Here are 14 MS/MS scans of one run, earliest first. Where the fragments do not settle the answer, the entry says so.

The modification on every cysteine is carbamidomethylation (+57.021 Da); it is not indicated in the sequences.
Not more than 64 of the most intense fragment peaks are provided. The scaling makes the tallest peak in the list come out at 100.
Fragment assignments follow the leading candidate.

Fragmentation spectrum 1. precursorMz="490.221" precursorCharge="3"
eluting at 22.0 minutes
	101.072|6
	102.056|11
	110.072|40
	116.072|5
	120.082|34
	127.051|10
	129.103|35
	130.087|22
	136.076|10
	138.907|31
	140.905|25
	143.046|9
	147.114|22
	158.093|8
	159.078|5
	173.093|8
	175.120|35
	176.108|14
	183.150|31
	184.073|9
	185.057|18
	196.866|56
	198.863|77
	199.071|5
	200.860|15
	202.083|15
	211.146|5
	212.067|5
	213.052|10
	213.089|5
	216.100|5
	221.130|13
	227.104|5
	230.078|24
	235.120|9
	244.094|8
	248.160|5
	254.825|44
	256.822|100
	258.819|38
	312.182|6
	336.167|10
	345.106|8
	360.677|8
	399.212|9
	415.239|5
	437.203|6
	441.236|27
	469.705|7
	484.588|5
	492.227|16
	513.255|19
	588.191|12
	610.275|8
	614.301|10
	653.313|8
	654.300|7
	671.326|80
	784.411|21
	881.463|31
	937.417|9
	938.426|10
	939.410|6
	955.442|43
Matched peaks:
m/z 175.120: y1
m/z 312.182: y2
m/z 399.212: y3
m/z 513.255: y4
m/z 614.301: y5
m/z 671.326: y6
m/z 336.167: y6^2+
m/z 784.411: y7
m/z 881.463: y8
m/z 441.236: y8^2+
m/z 230.078: b2
m/z 345.106: b3
m/z 588.191: b5
m/z 158.093: y1-NH3
m/z 653.313: y6-H2O
m/z 654.300: y6-NH3
m/z 212.067: b2-H2O
m/z 213.052: b2-NH3
m/z 202.083: a2
m/z 102.056: immonium E
m/z 110.072: immonium H
Best hit: NDDNEPIGTNSHR (confident, 99%)
Modified residues: none | Chemical formula: C57H89N21O25 | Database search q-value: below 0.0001 | Protein match: Smi1p (SMI1, A0A1D8PE53) | Location: 29-41 | Precursor neutral mass: 1467.641 Da

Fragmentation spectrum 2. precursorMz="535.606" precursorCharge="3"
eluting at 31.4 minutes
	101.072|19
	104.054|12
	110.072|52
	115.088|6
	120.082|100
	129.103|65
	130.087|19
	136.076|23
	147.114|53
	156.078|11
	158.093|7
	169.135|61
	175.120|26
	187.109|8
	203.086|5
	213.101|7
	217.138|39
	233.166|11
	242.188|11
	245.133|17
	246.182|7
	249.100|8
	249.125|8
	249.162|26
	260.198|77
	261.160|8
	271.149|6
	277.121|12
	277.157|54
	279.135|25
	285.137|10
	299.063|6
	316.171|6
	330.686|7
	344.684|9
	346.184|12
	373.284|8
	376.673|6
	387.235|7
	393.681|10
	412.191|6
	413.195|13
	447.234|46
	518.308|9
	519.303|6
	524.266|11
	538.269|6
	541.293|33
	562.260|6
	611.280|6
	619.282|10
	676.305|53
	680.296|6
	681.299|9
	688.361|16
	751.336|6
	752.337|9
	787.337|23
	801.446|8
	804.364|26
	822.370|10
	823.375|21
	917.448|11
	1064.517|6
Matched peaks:
m/z 175.120: y1
m/z 346.184: y3
m/z 447.234: y4
m/z 562.260: y5
m/z 619.282: y6
m/z 676.305: y7
m/z 804.364: y8
m/z 917.448: y9
m/z 1064.517: y10
m/z 541.293: b4
m/z 271.149: b4^2+
m/z 688.361: b5
m/z 344.684: b5^2+
m/z 801.446: b6
m/z 158.093: y1-NH3
m/z 787.337: y8-NH3
m/z 393.681: y8-H2O^2+
m/z 524.266: b4-NH3
m/z 413.195: int. FQH
m/z 101.072: immonium Q
m/z 110.072: immonium H
m/z 120.082: immonium F
Best hit: KFQHFIQGGDTGNR (confident, 99%)
Modified residues: none | Chemical formula: C70H105N23O21 | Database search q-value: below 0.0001 | Protein match: Large ribosomal subunit protein uL30 (RPL7A, A0A1D8PDL6) | Location: 216-229 | Precursor neutral mass: 1603.796 Da

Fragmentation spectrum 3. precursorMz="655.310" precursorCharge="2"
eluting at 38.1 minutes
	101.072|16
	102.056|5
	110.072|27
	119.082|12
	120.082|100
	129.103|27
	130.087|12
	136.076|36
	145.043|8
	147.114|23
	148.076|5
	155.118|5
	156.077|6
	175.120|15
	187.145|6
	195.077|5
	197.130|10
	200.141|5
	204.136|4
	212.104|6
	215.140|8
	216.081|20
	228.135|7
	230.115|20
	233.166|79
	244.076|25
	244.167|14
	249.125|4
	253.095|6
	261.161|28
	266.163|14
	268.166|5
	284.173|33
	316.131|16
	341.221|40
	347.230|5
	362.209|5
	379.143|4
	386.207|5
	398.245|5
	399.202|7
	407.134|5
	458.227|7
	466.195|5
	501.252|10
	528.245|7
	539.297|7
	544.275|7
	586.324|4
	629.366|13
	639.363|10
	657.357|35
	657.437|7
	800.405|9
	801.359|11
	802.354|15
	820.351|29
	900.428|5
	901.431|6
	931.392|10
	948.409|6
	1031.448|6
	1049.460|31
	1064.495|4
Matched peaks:
m/z 147.114: y1
m/z 284.173: y2
m/z 399.202: y3
m/z 528.245: y4
m/z 820.351: y6
m/z 948.409: y7
m/z 1049.460: y8
m/z 261.161: b2
m/z 362.209: b3
m/z 129.103: y1-H2O
m/z 130.087: y1-NH3
m/z 266.163: y2-H2O
m/z 931.392: y7-NH3
m/z 466.195: y7-NH3^2+
m/z 1031.448: y8-H2O
m/z 233.166: a2
m/z 187.145: int. LT-CO
m/z 197.130: int. LT-H2O
m/z 212.104: int. TQ-H2O
m/z 215.140: int. LT
m/z 230.115: int. TQ
m/z 253.095: int. DH
m/z 101.072: immonium Q
m/z 102.056: immonium E
m/z 110.072: immonium H
m/z 120.082: immonium F
m/z 136.076: immonium Y
Best hit: FLTQYEEDHK (confident, 99%)
Modified residues: none | Chemical formula: C59H84N14O20 | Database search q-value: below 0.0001 | Protein match: Hydrolase (CAALFM_C202820CA, Q5A0I7) | Location: 212-221 | Precursor neutral mass: 1308.605 Da

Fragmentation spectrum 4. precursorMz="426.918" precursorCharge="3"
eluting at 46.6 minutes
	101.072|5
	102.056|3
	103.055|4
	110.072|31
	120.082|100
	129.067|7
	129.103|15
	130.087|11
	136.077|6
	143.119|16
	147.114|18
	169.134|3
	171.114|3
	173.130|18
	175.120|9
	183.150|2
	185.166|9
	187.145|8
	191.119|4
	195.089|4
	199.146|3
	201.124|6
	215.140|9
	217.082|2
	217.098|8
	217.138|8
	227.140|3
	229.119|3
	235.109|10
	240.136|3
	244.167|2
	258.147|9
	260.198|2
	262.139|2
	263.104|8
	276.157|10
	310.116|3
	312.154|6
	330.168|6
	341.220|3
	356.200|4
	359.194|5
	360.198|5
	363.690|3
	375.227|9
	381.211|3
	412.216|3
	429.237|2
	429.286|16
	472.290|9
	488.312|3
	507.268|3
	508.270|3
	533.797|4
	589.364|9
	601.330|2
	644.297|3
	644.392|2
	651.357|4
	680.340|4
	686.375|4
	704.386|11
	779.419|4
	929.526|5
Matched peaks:
m/z 147.114: y1
m/z 244.167: y2
m/z 341.220: y3
m/z 171.114: y3^2+
m/z 644.392: y5
m/z 929.526: y8
m/z 533.797: y9^2+
m/z 356.200: y9^3+
m/z 129.103: y1-H2O
m/z 130.087: y1-NH3
m/z 227.140: y2-NH3
m/z 185.166: a2
m/z 310.116: int. HGD
m/z 110.072: immonium H
m/z 120.082: immonium F
Best hit: LVHGDIFRPPK (confident, 99%)
Modified residues: none | Chemical formula: C60H95N17O14 | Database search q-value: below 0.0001 | Protein match: Transmembrane 9 superfamily member (EMP70, Q5AF62) | Location: 318-328 | Precursor neutral mass: 1277.732 Da

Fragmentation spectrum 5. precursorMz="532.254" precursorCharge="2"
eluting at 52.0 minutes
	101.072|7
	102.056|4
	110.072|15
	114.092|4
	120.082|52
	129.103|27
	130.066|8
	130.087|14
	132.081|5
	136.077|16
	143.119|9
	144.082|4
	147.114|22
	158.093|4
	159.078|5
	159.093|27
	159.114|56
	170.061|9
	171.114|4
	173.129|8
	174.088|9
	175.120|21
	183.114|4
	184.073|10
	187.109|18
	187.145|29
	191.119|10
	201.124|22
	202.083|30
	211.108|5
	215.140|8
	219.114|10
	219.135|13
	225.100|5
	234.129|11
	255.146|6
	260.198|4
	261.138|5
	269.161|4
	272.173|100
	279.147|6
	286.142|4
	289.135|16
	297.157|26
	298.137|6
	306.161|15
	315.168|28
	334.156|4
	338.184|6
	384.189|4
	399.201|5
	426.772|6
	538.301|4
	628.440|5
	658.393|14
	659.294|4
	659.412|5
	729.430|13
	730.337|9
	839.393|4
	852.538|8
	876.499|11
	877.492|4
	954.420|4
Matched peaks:
m/z 175.120: y1
m/z 272.173: y2
m/z 730.337: y8
m/z 334.156: b2
m/z 158.093: y1-NH3
m/z 255.146: y2-NH3
m/z 659.294: b7-H2O
m/z 306.161: a2
m/z 120.082: immonium F
m/z 159.093: immonium W
Best hit: WFASGAGDPR (fairly confident, 90%)
Modified residues: none | Chemical formula: C48H66N14O14 | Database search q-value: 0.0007 | Protein match: Acyl-CoA dehydrogenase (CAALFM_CR08920WA, A0A1D8PTU4) | Location: 181-190 | Precursor neutral mass: 1062.493 Da

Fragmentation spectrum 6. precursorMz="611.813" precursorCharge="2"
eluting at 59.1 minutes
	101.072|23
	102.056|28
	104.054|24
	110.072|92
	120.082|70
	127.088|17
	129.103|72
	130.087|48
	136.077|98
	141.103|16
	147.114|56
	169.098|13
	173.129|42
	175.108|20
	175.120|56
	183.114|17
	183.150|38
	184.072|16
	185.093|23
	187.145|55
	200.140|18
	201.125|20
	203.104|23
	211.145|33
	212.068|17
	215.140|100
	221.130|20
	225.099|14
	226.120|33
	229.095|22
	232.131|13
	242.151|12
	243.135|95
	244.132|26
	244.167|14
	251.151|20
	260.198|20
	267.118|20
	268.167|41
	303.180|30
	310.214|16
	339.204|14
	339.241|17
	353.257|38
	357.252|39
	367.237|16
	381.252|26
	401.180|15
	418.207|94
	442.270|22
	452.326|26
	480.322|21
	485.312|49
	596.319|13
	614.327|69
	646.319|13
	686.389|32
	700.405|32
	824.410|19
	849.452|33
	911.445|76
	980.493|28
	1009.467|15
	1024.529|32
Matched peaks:
m/z 147.114: y1
m/z 260.198: y2
m/z 485.312: y4
m/z 686.389: y6
m/z 849.452: y7
m/z 980.493: y8
m/z 243.135: b2
m/z 129.103: y1-H2O
m/z 130.087: y1-NH3
m/z 215.140: a2
m/z 339.204: int. PQL
m/z 101.072: immonium Q
m/z 102.056: immonium E
m/z 104.054: immonium M
m/z 136.077: immonium Y
Best hit: LEMYSNPQLK (confident, 99%)
Modified residues: none | Chemical formula: C54H87N13O17S | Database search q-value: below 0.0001 | Protein match: Complex 1 LYR protein domain-containing protein (CAALFM_C401990WA, A0A1D8PLE7) | Location: 66-75 | Precursor neutral mass: 1221.611 Da

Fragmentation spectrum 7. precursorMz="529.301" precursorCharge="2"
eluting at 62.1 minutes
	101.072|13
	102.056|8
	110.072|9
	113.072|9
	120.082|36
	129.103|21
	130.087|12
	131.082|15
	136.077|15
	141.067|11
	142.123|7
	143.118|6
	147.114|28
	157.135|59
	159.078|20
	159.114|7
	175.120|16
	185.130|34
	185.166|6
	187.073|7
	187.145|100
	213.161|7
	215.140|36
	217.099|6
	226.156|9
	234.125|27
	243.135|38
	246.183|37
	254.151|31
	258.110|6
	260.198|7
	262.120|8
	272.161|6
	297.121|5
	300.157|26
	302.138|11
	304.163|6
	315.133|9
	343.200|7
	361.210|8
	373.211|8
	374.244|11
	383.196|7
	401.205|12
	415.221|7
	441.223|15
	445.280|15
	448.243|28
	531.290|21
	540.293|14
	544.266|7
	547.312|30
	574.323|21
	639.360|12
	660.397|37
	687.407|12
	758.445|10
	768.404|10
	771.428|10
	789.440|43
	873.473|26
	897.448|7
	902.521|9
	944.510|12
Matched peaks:
m/z 147.114: y1
m/z 260.198: y2
m/z 374.244: y3
m/z 445.280: y4
m/z 574.323: y5
m/z 687.407: y6
m/z 758.445: y7
m/z 873.473: y8
m/z 944.510: y9
m/z 185.130: b2
m/z 300.157: b3
m/z 129.103: y1-H2O
m/z 130.087: y1-NH3
m/z 157.135: a2
m/z 272.161: a3
m/z 258.110: int. ADA
m/z 297.121: int. EAN-H2O
m/z 315.133: int. EAN
m/z 102.056: immonium E
Best hit: LADAIEANLK (confident, 99%)
Modified residues: none | Chemical formula: C46H80N12O16 | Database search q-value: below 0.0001 | Protein match: Cytochrome b-c1 complex reductase subunit, mitochondrial (COR1, A0A1D8PP59) | Location: 205-214 | Precursor neutral mass: 1056.587 Da

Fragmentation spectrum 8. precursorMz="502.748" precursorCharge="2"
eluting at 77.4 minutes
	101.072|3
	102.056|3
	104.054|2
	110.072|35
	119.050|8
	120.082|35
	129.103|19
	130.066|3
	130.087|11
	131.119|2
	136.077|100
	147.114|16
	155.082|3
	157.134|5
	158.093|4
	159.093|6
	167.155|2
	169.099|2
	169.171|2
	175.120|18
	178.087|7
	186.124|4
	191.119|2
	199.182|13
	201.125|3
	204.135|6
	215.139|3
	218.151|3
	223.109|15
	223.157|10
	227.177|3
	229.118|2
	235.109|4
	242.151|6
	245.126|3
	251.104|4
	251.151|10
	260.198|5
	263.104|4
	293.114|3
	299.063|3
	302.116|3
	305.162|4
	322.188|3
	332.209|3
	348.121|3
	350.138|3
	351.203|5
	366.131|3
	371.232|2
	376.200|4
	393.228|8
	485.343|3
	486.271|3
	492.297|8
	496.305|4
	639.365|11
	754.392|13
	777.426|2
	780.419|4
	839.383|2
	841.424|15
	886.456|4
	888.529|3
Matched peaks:
m/z 175.120: y1
m/z 322.188: y2
m/z 393.228: y3
m/z 492.297: y4
m/z 639.365: y5
m/z 754.392: y6
m/z 841.424: y7
m/z 251.104: b2
m/z 366.131: b3
m/z 158.093: y1-NH3
m/z 305.162: y2-NH3
m/z 376.200: y3-NH3
m/z 348.121: b3-H2O
m/z 223.109: a2
m/z 235.109: int. DF-CO
m/z 263.104: int. DF
m/z 350.138: int. SDF
m/z 120.082: immonium F
m/z 136.077: immonium Y
Best hit: YSDFVAFR (confident, 99%)
Modified residues: none | Chemical formula: C48H65N11O13 | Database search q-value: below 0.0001 | Protein match: Sorting nexin-3 (SNX3, Q5A748) | Location: 76-83 | Precursor neutral mass: 1003.481 Da

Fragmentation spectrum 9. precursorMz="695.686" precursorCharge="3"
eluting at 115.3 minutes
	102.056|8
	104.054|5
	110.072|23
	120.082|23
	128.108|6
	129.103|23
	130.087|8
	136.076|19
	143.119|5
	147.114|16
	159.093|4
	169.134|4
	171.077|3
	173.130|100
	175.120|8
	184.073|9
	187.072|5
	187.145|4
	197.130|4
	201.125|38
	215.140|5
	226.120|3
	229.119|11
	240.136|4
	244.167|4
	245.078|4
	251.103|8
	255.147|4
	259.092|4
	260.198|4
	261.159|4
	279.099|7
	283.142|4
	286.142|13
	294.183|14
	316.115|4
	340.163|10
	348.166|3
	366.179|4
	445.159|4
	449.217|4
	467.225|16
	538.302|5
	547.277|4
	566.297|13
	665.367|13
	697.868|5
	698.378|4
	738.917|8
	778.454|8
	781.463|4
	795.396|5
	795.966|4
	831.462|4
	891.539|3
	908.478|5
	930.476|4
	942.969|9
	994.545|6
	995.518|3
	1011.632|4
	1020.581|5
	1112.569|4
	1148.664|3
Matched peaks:
m/z 147.114: y1
m/z 294.183: y2
m/z 665.367: y6
m/z 778.454: y7
m/z 891.539: y8
m/z 1020.581: y9
m/z 1148.664: y10
m/z 942.969: y16^2+
m/z 201.125: b2
m/z 129.103: y1-H2O
m/z 130.087: y1-NH3
m/z 173.130: a2
m/z 244.167: a3
m/z 187.072: int. AD
m/z 245.078: int. DE
m/z 259.092: int. EE
m/z 261.159: int. IF
m/z 316.115: int. ADE
m/z 445.159: int. ADEE
m/z 102.056: immonium E
m/z 120.082: immonium F
m/z 136.076: immonium Y
Best hit: SIADEEYEKELIGNSIFK (fairly confident, 90%)
Modified residues: none | Chemical formula: C93H145N21O33 | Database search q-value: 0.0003 | Protein match: Dap2p (DAP2, A0A1D8PNK0) | Location: 142-159 | Precursor neutral mass: 2084.036 Da

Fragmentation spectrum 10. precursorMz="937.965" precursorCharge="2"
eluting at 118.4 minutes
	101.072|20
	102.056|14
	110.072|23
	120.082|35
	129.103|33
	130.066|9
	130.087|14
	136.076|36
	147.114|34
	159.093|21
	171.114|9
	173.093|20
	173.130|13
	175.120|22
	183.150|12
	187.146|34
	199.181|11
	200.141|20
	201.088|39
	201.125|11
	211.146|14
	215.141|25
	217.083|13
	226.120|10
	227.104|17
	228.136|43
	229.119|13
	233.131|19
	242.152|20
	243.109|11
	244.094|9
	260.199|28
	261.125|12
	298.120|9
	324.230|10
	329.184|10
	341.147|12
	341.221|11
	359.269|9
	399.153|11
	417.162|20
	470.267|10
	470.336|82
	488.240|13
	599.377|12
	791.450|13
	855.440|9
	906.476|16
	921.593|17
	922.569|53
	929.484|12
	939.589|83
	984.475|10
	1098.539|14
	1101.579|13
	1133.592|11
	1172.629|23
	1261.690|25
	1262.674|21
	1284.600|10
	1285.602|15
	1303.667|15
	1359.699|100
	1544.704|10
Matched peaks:
m/z 175.120: y1
m/z 791.450: y6
m/z 906.476: y7
m/z 1133.592: y9
m/z 1359.699: y11
m/z 201.088: b2
m/z 417.162: b4
m/z 399.153: b4-H2O
m/z 173.093: a2
m/z 341.147: int. PEN
m/z 341.221: int. VLQ
m/z 101.072: immonium Q
m/z 102.056: immonium E
m/z 120.082: immonium F
Best hit: AETDVPENIDEFVLQR (fairly confident, 90%)
Modified residues: none | Chemical formula: C81H127N21O30 | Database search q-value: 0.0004 | Protein match: chitin synthase (CHS8, A0A1D8PJ29) | Location: 701-716 | Precursor neutral mass: 1873.915 Da

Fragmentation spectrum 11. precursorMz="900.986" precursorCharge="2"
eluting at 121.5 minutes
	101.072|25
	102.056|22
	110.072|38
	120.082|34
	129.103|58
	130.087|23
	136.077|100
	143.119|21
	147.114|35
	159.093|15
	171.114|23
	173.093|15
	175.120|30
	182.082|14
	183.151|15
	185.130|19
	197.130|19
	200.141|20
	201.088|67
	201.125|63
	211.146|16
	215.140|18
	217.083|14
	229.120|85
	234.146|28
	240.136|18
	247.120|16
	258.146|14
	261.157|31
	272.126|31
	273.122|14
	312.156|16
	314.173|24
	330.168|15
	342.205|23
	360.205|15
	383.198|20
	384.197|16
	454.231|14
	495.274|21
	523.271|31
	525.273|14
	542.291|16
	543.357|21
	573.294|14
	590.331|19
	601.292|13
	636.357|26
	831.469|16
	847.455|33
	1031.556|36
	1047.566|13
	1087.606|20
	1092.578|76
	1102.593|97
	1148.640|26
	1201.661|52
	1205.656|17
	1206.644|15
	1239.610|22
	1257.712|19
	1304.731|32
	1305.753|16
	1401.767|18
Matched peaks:
m/z 147.114: y1
m/z 234.146: y2
m/z 543.357: y5
m/z 1087.606: y10
m/z 1257.712: y12
m/z 229.120: b2
m/z 330.168: b3
m/z 601.292: b6
m/z 129.103: y1-H2O
m/z 130.087: y1-NH3
m/z 312.156: b3-H2O
m/z 201.125: a2
m/z 573.294: a6
m/z 102.056: immonium E
Best hit: DLTDVGITSIENPIVSK (confident, 99%)
Modified residues: none | Chemical formula: C78H133N19O29 | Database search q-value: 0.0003 | Protein match: Vac7p (VAC7, Q59PA6) | Location: 576-592 | Precursor neutral mass: 1799.957 Da

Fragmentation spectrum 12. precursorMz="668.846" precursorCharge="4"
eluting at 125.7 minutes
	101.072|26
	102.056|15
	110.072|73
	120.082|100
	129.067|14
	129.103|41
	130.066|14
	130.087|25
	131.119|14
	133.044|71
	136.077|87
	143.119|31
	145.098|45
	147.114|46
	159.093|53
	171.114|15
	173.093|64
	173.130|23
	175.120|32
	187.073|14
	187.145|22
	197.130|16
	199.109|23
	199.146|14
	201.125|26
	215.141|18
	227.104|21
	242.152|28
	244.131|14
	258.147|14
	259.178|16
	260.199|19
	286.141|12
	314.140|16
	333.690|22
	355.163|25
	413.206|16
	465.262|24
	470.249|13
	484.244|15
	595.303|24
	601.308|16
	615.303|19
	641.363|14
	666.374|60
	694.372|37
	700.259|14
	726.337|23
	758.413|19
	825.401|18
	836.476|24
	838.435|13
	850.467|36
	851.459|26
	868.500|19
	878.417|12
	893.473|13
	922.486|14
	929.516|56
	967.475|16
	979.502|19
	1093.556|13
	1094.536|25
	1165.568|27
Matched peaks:
m/z 147.114: y1
m/z 260.199: y2
m/z 929.516: y8
m/z 465.262: y8^2+
m/z 129.067: b2
m/z 242.152: b3
m/z 129.103: y1-H2O
m/z 130.087: y1-NH3
m/z 893.473: y16-H2O^2+
m/z 101.072: a2
m/z 355.163: int. PEQ
m/z 413.206: int. LPSD
m/z 484.244: int. PSDIA
m/z 102.056: immonium E
m/z 110.072: immonium H
m/z 133.044: immonium C(cam)
m/z 159.093: immonium W
Best hit: AGLCPEQIGTHTLDHLPSDIAWIK (tentative, 60%)
Precursor neutral mass: 2671.355 Da

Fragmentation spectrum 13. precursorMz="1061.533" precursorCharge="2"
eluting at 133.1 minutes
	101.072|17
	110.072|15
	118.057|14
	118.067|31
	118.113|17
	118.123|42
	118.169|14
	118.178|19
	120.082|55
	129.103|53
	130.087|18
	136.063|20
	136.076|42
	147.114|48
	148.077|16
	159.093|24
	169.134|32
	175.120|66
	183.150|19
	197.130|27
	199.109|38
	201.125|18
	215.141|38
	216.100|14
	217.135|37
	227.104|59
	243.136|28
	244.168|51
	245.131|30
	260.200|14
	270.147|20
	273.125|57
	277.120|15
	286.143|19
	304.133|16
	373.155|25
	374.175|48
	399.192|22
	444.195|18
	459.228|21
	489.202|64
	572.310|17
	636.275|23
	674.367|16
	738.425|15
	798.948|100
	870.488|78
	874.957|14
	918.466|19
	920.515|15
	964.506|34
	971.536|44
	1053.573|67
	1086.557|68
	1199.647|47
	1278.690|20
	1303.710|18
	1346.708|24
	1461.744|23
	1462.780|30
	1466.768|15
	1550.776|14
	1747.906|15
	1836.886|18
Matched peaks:
m/z 175.120: y1
m/z 674.367: y8
m/z 870.488: y10
m/z 971.536: y11
m/z 1086.557: y12
m/z 1199.647: y13
m/z 1346.708: y14
m/z 1461.744: y15
m/z 270.147: b3-H2O
m/z 374.175: int. PEF
m/z 489.202: int. PEFD
m/z 636.275: int. PEFDF
m/z 120.082: immonium F
Best hit: SSIPEFDFIDTPVSGGVAGAR (fairly confident, 90%)
Modified residues: none | Chemical formula: C94H144N24O32 | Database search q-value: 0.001 | Protein match: 3-hydroxyisobutyrate dehydrogenase (HPD1, A0A1D8PQ07) | Location: 148-168 | Precursor neutral mass: 2121.051 Da

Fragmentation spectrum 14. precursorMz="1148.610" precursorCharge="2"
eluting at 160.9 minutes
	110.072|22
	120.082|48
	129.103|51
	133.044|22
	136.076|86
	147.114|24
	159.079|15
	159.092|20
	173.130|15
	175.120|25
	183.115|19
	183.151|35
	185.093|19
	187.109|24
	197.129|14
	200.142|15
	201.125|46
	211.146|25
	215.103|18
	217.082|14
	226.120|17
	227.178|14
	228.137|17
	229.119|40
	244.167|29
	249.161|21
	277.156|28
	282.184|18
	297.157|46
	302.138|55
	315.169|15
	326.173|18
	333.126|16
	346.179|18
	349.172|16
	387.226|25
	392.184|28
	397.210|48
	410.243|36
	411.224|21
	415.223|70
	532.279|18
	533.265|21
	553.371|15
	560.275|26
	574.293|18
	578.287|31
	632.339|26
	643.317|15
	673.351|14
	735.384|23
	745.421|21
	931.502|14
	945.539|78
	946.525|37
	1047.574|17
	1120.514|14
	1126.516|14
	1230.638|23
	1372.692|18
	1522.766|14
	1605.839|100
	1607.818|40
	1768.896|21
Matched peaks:
m/z 147.114: y1
m/z 349.172: y3
m/z 735.384: y7
m/z 945.539: y9
m/z 1605.839: y15
m/z 1768.896: y16
m/z 201.125: b2
m/z 415.223: b4
m/z 129.103: y1-H2O
m/z 632.339: y12-NH3^2+
m/z 183.115: b2-H2O
m/z 282.184: b3-H2O
m/z 397.210: b4-H2O
m/z 673.351: b6-H2O
m/z 173.130: a2
m/z 387.226: a4
m/z 302.138: int. SVD
m/z 326.173: int. PLD
m/z 346.179: int. FTP
m/z 392.184: int. DLY
m/z 560.275: int. PLDSF
m/z 120.082: immonium F
m/z 136.076: immonium Y
Best hit: ISVDLYPLDSFTPISTVVDSK (fairly confident, 90%)
Modified residues: none | Chemical formula: C105H166N22O35 | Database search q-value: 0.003 | Protein match: ER membrane protein complex subunit 7 beta-sandwich domain-containing protein (CAALFM_C106500WA, Q5AAP7) | Location: 52-72 | Precursor neutral mass: 2295.205 Da

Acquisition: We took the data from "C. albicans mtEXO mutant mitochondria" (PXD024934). The sample was obtained from Candida albicans. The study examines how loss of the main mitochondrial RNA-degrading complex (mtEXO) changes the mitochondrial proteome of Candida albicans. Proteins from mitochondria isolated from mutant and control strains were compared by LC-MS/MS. The sample: material: isolated mitochondria; extract: FASP trypsin digest. Proteolysis: trypsin. The mass spectrometer used was LTQ Orbitrap Elite, with HCD as the fragmentation method.